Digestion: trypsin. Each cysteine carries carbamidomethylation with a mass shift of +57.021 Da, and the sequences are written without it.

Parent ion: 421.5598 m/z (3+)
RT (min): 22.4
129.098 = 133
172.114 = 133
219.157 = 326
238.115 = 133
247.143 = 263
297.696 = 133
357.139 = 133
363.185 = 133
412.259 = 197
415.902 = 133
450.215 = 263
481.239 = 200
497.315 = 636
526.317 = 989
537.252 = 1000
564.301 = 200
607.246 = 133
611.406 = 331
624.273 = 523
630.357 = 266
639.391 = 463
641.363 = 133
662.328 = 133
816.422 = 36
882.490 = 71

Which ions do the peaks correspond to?
- 363.185: y3 +MGR
- 450.215: y4 +S
- 537.252: y5 +S
- 624.273: y6 +S
- 412.259: b4
- 526.317: b5 +N
- 639.391: b6 +I
- 607.246: y6-NH3
- 882.490: b9-H2O
- 611.406: a6

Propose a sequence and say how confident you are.
GRVVNISSSMGR
Certainty: near certain
Alternative assignments: none

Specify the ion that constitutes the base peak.
m/z 537.252, ion y5, the last 5 residues (SSMGR), charge 1+.